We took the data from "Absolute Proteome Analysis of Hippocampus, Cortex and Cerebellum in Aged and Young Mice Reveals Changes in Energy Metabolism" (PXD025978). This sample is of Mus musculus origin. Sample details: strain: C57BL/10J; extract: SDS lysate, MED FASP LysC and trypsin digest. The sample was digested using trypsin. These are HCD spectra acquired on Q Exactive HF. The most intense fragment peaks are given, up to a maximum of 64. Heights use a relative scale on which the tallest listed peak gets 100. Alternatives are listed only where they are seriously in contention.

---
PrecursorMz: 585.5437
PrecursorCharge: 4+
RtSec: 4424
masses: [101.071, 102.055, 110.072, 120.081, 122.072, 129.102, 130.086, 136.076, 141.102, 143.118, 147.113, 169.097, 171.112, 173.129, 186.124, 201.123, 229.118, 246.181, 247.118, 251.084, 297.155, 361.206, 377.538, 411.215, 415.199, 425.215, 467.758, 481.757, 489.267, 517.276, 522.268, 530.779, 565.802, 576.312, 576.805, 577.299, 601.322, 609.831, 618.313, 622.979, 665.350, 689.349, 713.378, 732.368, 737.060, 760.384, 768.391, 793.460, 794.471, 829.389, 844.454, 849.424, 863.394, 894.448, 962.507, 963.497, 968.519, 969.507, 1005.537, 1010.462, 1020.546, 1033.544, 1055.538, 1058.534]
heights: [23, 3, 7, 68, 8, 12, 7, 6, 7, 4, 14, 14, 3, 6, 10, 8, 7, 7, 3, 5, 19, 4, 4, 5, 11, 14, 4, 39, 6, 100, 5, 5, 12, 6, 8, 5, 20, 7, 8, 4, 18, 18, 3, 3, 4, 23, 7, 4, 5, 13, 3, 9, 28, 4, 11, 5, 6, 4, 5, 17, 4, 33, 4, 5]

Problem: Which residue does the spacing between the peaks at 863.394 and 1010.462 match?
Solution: Delta = 147.068; match: phenylalanine (F) (residue mass 147.068).

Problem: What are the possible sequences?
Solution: HERPESLLAPAQFCAAEQDVK
Match confidence: confident, 99%

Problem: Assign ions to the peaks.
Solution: 147.113: y1, 246.181: y2, 361.206: y3, 489.267: y4, 618.313: y5, 689.349: y6, 760.384: y7, 863.394: y8, 1010.462: y9, 849.424: b7, 425.215: b7 2+, 962.507: b8, 481.757: b8 2+, 1033.544: b9, 517.276: b9 2+, 565.802: b10 2+, 377.538: b10 3+, 601.322: b11 2+, 665.350: b12 2+, 129.102: y1-H2O, 130.086: y1-NH3, 141.102: internal AP-CO, 169.097: internal AP, 173.129: internal SL-CO, 201.123: internal SL, 251.084: internal FC, 297.155: internal PAQ, 101.071: Imm-Q, 102.055: Imm-E, 110.072: Imm-H, 120.081: Imm-F

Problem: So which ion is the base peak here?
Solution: For m/z 517.276, the assignment is b9 2+: the first 9 residues (HERPESLLA), charge 2+.

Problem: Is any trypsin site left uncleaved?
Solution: No missed sites.

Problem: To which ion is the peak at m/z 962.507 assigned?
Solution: m/z 962.507, ion b8, the first 8 residues (HERPESLL), charge 1+.

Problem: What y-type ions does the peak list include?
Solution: y1, y2, y3, y4, y5, y6, y7, y8 and y9.